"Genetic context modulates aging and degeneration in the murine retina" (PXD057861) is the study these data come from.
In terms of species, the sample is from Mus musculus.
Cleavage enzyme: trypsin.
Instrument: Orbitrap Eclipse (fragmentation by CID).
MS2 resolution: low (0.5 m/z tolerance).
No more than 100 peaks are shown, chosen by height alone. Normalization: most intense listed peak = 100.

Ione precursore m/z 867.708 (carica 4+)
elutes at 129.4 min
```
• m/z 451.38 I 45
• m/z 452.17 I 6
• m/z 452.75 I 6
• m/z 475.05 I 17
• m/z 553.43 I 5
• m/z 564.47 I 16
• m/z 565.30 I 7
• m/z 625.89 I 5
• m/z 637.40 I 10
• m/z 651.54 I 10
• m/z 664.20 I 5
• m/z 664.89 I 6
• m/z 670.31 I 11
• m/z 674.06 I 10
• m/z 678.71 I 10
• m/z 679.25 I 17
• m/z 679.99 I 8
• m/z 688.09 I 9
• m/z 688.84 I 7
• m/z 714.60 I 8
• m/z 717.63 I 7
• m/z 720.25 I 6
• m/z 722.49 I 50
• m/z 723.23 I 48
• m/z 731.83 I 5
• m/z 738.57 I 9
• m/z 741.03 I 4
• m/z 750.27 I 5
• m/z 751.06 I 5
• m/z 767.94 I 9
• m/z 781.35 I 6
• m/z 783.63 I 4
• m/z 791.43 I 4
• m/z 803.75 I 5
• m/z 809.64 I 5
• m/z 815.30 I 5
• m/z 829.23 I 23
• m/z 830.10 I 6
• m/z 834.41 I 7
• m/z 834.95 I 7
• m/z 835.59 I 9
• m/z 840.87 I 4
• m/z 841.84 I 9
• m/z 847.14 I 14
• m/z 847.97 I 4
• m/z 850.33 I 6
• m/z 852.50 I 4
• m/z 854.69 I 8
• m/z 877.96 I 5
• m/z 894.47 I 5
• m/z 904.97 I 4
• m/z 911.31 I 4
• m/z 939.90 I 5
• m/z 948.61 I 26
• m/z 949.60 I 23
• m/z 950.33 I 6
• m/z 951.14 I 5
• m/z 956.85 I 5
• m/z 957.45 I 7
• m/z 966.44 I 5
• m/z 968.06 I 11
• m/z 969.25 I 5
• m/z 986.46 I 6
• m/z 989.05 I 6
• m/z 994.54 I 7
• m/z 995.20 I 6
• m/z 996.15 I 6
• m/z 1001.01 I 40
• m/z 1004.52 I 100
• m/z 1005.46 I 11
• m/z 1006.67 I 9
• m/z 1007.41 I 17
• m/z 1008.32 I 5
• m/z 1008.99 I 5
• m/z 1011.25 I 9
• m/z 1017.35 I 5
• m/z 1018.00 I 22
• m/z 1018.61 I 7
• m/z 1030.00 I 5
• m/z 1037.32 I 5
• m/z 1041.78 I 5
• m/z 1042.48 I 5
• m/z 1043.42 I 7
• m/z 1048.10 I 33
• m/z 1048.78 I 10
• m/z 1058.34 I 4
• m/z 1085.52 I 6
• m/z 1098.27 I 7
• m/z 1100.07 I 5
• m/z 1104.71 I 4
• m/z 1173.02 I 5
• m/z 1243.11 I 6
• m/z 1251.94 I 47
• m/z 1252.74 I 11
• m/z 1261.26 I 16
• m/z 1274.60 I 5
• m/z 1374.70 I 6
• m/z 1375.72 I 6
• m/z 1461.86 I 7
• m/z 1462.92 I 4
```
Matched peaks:
y1	451.38
y6++	475.05
y2	564.47
y2 13C	565.30
b8++	637.40
y3	651.54
b9++	688.09
y4	738.57
y6	948.61
b14++	968.06
y16++	1004.52
y18++	1098.27
b20-H2O++	1251.94
b9	1374.70
b9 13C	1375.72
b10	1461.86
b10 13C	1462.92
Proposed peptide: (+304.21)-FVVEDYDTTSPNDFVGQSTLPLSSLK(+304.21) (0.99)
Modifications: a TMTpro tag on the N-terminus and a TMTpro tag on K26
Molecular formula: C144[13C]14H245N31[15N]4O51
Explained intensity: 31%
Bond coverage: 9 of 25
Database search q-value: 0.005
Observed mass: 3466.803 Da
Stretches of unproven order: F1-T8, P11-F14, V15-L20, P21-L22